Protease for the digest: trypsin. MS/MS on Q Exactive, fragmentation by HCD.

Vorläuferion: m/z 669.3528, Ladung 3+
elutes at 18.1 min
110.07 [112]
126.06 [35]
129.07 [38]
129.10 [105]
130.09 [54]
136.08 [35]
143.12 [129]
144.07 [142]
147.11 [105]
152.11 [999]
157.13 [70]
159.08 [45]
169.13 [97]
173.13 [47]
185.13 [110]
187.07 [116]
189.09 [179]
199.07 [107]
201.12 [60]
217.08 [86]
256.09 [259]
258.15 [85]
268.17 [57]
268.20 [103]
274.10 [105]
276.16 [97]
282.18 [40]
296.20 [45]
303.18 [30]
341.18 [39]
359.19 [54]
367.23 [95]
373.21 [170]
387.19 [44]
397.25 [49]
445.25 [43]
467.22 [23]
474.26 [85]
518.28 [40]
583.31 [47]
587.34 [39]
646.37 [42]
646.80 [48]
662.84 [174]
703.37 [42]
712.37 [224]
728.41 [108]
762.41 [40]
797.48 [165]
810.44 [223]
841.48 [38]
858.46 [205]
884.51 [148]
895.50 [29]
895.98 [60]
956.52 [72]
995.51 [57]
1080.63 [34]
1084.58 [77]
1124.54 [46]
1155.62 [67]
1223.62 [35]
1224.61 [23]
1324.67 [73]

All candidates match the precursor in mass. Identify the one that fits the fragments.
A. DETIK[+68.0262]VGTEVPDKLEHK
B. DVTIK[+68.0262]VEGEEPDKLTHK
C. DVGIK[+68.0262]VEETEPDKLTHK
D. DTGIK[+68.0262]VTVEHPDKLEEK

Candidate D.

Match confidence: almost certain
Fragment assignments:
m/z 256.09: b3-18
m/z 712.37: y12(2+)
m/z 810.44: y13(2+)
m/z 858.46: y7
m/z 189.09: a2
m/z 662.84: y11(2+)
m/z 110.07: imm(H)
m/z 199.07: b2-18
m/z 129.10: y1-18
m/z 274.10: b3
m/z 147.11: y1
m/z 276.16: y2
m/z 367.23: int(GIK[+68.0262])
m/z 217.08: b2
m/z 258.15: y2-18
m/z 1324.67: y11
m/z 995.51: y8
m/z 359.19: a4
m/z 130.09: y1-17
m/z 397.25: int(K[+68.0262]VT)
m/z 583.31: b5
m/z 1124.54: y9
m/z 387.19: b4
m/z 703.37: y12-18(2+)
m/z 646.37: y5
m/z 518.28: y4
m/z 341.18: int(PDK)
m/z 1223.62: y10
m/z 895.50: y15(2+)
m/z 467.22: int(TVEH)